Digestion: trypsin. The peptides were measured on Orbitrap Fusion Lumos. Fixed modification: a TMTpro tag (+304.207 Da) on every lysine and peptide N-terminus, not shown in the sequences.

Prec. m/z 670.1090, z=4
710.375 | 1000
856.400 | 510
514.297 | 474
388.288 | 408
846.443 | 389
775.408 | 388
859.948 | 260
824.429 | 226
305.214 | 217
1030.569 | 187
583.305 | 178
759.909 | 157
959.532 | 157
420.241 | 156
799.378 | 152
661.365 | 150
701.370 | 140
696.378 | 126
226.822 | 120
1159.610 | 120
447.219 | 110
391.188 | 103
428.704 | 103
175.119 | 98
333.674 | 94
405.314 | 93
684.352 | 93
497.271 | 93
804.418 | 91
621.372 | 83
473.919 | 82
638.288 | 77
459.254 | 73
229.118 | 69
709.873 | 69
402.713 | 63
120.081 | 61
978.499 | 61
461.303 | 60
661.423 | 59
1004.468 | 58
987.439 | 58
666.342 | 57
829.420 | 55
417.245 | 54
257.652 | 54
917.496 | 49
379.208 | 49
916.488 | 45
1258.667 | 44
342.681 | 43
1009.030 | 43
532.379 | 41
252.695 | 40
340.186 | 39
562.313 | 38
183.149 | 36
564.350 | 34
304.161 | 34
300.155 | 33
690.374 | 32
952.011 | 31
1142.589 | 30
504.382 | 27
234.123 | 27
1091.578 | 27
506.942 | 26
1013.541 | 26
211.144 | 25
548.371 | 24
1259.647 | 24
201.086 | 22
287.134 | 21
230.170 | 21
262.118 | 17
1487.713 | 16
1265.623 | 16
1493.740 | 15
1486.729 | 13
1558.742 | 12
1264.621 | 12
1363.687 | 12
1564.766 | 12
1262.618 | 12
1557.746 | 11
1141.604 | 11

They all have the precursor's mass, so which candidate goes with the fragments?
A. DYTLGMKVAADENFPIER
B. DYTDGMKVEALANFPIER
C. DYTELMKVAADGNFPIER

Candidate B: DYTDGMKVEALANFPIER. Compare the matched b and y ions: 12 for A, 25 for B and 12 for C.

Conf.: almost certain
Peak annotations:
b7++ 710.375
b5 856.400
y4 514.297
y7 846.443
y6 775.408
b10++ 859.948
b9++ 824.429
whole tag 305.214
y9 1030.569
b2 583.305
b8++ 759.909
y8 959.532
b1 420.241
b4 799.378
y5 661.365
b7-H2O++ 701.370
y10 1159.610
y1 175.119
b3 684.352
y4-NH3 497.271
internal-GMK 621.372
internal-VE 229.118
imm(F) 120.081
internal-KVE 661.423
b6 987.439
b3-H2O 666.342
y7-NH3 829.420
y3 417.245
y4++ 257.652
b11++ 916.488
y11 1258.667
b13++ 1009.030
internal-KV 532.379
internal-PIE 340.186
internal-PI-CO 183.149
internal-MK 564.350
y2 304.161
internal-VEA 300.155
b12++ 952.011
y10-NH3 1142.589
internal-KV-CO 504.382
internal-NF-CO 234.123
y9-NH3 1013.541
internal-PI 211.144
internal-EA 201.086
y2-NH3 287.134
internal-NF 262.118
y10-H2O 1141.604